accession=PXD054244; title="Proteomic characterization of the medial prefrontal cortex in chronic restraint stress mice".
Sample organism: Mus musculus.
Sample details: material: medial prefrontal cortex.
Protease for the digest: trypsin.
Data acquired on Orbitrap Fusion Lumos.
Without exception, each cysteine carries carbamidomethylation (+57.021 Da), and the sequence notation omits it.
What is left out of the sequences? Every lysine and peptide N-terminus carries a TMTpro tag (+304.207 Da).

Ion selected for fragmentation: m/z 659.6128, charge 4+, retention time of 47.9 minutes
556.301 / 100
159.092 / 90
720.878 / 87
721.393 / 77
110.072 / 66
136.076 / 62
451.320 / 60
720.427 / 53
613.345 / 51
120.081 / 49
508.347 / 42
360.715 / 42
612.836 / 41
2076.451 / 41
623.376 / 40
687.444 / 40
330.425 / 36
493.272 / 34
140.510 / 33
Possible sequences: {"LQGHQDQIFSLAWSPDGK": "probable"}
Protein's organism: Mus musculus; Precursor neutral mass: 2634.422 Da
Marked peaks: 110.072 (H immonium), 120.081 (F immonium), 159.092 (W immonium), 360.715 (y4^2), 451.320 (y1), 508.347 (y2), 556.301 (b7^2), 612.836 (b8^2), 623.376 (y3), 720.427 (y4), 720.878 (b10-H2O^2), 721.393 (b10-NH3^2)